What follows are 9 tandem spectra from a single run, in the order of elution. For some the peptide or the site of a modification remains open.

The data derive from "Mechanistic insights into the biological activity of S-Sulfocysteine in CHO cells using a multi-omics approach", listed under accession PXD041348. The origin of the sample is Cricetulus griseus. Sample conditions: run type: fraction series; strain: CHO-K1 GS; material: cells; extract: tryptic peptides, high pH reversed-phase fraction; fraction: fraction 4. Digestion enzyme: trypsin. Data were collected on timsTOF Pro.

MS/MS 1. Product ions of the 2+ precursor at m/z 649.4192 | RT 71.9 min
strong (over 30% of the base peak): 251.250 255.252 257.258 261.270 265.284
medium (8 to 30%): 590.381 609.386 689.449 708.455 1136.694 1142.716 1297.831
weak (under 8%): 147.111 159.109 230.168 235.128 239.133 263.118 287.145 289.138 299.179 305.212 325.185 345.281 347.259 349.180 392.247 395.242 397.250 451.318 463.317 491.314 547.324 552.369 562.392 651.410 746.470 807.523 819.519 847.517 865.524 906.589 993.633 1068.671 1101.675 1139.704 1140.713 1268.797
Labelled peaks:
451.318 y1
552.369 y2
609.386 y3
708.455 y4
807.523 y5
906.589 y6
392.247 b1
491.314 b2
590.381 b3
689.449 b4
746.470 b5
847.517 b6
463.317 a2
562.392 a3
819.519 a6
1297.831 p
305.212 tag ion
Proposed peptides:
- (tmtpro)-SVVVGTK(tmtpro) (fairly confident)
Chemical formula: C46[13C]14H106N10[15N]4O16
Calculated monoisotopic mass: 1296.8262 Da
Explained intensity: 19%

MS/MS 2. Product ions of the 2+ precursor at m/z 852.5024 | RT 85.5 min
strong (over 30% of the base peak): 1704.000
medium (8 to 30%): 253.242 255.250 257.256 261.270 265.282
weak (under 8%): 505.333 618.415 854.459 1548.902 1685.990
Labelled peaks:
505.333 b2
618.415 b3
1704.000 p
Proposed peptides:
- (tmtpro)-SLLSSTSTTAK(tmtpro) (tentative)

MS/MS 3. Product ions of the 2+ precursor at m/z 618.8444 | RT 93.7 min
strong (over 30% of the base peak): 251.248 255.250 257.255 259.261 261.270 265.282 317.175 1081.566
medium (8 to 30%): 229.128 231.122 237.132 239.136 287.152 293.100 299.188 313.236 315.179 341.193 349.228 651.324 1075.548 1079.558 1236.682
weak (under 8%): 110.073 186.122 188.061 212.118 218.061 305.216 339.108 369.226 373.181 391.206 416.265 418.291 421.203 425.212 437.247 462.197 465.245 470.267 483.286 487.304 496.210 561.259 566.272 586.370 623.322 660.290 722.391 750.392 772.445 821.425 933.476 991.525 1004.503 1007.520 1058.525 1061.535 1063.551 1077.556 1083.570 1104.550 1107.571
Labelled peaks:
416.265 y4
487.304 y5
586.370 y6
772.445 y7
465.245 b1
651.324 b2
750.392 b3
821.425 b4
991.525 b6
229.128 y2-NH3
470.267 y5-NH3
437.247 a1
623.322 a2
722.391 a3
1236.682 p
305.216 tag ion
Proposed peptides:
- (tmtpro)-C(cam)WVALGAR (fairly confident)
Chemical formula: C49[13C]7H90N14[15N]2O13S
Calculated monoisotopic mass: 1235.6770 Da
Explained intensity: 9%

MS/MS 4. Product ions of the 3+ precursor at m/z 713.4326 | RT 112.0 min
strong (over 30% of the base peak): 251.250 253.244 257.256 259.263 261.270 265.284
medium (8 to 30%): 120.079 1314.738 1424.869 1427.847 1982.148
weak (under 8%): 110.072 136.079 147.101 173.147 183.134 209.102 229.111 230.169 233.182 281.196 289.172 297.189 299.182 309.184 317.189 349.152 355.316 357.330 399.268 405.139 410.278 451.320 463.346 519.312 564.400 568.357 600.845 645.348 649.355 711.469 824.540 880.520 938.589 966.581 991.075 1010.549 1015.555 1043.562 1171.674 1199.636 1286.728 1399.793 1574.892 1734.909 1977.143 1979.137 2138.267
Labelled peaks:
451.320 y1
564.400 y2
711.469 y3
938.589 y5
966.581 b3
519.312 b4(2+)
600.845 b5(2+)
1314.738 b6
1574.892 b8
649.355 b6-NH3(2+)
1286.728 a6
2138.267 p
120.079 imm(F)
Proposed peptides:
- (tmtpro)-NK(tmtpro)DAYNIFLK(tmtpro) (fairly confident)
Chemical formula: C81[13C]21H163N17[15N]6O25
Calculated monoisotopic mass: 2137.2717 Da
Explained intensity: 8%
Source protein: Leucine-rich PPR motif-containing protein, mitochondrial (Lrpprc, G3GV47)
Location: 1047-1056
Taxon: Cricetulus griseus

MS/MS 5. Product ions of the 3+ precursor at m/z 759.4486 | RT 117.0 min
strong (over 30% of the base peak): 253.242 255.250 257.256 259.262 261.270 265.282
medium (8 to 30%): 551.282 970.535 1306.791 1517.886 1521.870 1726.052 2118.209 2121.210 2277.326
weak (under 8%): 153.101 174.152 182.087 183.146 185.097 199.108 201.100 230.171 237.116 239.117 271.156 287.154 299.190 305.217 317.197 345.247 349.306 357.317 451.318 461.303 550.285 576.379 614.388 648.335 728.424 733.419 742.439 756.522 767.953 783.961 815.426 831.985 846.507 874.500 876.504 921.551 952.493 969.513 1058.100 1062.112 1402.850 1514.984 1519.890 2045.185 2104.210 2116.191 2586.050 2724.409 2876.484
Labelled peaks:
451.318 y1
614.388 y2
742.439 y3
970.535 y5
1402.850 y6
1726.052 y9
551.282 b2
648.335 b3
874.500 b5
1306.791 b6
767.953 b8(2+)
831.985 b9(2+)
1517.886 b8-NH3
846.507 a5
305.217 tag ion
Proposed peptides:
- (tmtpro)-MDPLIK(tmtpro)PMQYK(tmtpro) (fairly confident)
Chemical formula: C86[13C]21H177N17[15N]6O25S2
Calculated monoisotopic mass: 2275.3254 Da
Explained intensity: 12%
Source protein: Ubiquitin carboxyl-terminal hydrolase (Usp15, A0A061IRA2)
Location: 483-493
Taxon: Cricetulus griseus

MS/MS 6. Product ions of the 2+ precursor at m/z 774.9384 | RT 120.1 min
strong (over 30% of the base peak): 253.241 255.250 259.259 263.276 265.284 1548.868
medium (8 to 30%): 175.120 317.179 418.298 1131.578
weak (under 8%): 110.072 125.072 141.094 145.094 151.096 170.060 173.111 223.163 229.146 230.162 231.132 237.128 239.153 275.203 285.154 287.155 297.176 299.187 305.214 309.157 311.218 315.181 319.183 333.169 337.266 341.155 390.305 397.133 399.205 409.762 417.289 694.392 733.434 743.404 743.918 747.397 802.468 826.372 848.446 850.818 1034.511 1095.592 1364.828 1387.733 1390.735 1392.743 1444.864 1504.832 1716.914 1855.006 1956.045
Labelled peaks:
175.120 y1
747.397 y7
848.446 y8
1131.578 y10
418.298 b1
802.468 b4
390.305 a1
1548.868 p
305.214 tag ion
Proposed peptides:
- (tmtpro)-IPWTAATSELR (fairly confident)
Chemical formula: C64[13C]7H114N16[15N]2O20
Calculated monoisotopic mass: 1547.8632 Da
Explained intensity: 30%
Source protein: SRA stem-loop-interacting RNA-binding protein, mitochondrial isoform X1 (Slirp, A0A9J7JPW5)
Location: 26-36
Taxon: Cricetulus griseus

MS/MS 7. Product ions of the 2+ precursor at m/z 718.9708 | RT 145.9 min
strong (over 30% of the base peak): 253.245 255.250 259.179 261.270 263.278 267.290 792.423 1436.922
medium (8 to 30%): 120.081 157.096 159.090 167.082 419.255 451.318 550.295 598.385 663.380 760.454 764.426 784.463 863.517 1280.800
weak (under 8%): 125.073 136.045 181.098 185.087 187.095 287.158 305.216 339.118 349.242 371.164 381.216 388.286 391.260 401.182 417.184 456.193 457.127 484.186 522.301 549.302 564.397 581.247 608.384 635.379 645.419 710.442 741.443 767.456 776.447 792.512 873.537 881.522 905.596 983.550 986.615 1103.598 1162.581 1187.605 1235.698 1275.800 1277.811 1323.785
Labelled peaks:
451.318 y1
564.397 y2
792.512 y4
905.596 y5
419.255 b1
645.419 b3
760.454 b4
873.537 b5
986.615 b6
391.260 a1
1436.922 p
Proposed peptides:
- (tmtpro)-NLLDILK(tmtpro) (tentative)
- (tmtpro)-NILDLLK(tmtpro) (tentative)
These differ only by I and L, which have the same mass.

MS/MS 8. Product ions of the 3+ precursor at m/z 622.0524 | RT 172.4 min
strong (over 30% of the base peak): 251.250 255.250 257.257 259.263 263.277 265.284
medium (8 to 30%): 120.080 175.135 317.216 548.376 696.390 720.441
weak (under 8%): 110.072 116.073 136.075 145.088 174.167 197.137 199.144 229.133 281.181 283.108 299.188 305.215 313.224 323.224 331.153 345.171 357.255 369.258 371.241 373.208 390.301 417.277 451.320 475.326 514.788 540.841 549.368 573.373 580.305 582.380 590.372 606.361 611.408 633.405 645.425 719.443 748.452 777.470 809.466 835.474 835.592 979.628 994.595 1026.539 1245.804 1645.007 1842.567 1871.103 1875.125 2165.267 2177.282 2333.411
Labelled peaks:
451.320 y1
548.376 y2
475.326 b2
606.361 b3
719.443 b4
305.215 tag ion
Proposed peptides:
- (tmtpro)-GIMLLEELLPK(tmtpro) (fairly confident)
Chemical formula: C74[13C]14H152N14[15N]4O22S
Calculated monoisotopic mass: 1863.1400 Da
Explained intensity: 5%

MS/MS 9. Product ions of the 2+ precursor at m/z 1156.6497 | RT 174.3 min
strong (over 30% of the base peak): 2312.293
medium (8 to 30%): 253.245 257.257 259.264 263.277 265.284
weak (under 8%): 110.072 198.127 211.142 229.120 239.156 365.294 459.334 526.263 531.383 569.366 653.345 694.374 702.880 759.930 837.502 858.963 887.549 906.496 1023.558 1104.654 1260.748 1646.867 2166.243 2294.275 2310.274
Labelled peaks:
526.263 y4
906.496 y8
531.383 b2
887.549 b5
2312.293 p
110.072 imm(H)
Proposed peptides:
- (tmtpro)-IINELPQFFPLGLIQHE (fairly confident)
Chemical formula: C104[13C]7H171N23[15N]2O28
Calculated monoisotopic mass: 2311.2901 Da
Explained intensity: 56%
Source protein: Replication protein A 14 kDa subunit (Rpa3, G3HJH9)
Location: 105-121
Taxon: Cricetulus griseus